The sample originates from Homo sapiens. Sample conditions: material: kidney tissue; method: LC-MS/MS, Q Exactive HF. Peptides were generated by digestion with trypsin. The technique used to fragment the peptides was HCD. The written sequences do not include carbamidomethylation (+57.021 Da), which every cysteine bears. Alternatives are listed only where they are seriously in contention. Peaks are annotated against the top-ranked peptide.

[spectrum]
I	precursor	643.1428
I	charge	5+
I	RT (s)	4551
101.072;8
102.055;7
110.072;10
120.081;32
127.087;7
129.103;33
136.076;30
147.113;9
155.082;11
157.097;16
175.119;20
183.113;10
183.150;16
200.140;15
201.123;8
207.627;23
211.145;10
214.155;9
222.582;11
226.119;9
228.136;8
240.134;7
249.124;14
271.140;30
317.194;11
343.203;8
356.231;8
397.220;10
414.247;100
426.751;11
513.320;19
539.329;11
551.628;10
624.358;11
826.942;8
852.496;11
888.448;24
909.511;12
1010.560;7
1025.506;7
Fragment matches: y1 = 175.12; y3 = 317.19; y4 = 414.25; y4²⁺ = 207.63; y5 = 513.32; y8 = 852.50; y8²⁺ = 426.75; y9 = 909.51; y10 = 1010.56; b2 = 157.10; b3 = 271.14; y4-NH3 = 397.22; a2 = 129.10; internal GP-CO = 127.09; internal GP = 155.08; internal VT-H2O = 183.11; internal PL-CO = 183.15; internal NI-CO = 200.14; internal VT = 201.12; internal PL = 211.15; internal PQ = 226.12; internal NI = 228.14; internal PAA = 240.13; immonium Q = 101.07; immonium E = 102.06; immonium Y = 136.08
Best hit: GVNIGGAGSYIYEKPLAEGPQVTGPIEVPAAR isolated at M+1 0.90
Modifications: none
Elemental formula: C144H228N38O45
Theoretical neutral mass: 3209.6721 Da
Source protein: Cysteine-rich protein 2 (CRIP2, P52943)
Protein's organism: Homo sapiens
Precursor neutral mass: 3210.678 Da (M+1 peak)
Residues the ladder does not order: G1-V2, I4-V22, P25-E27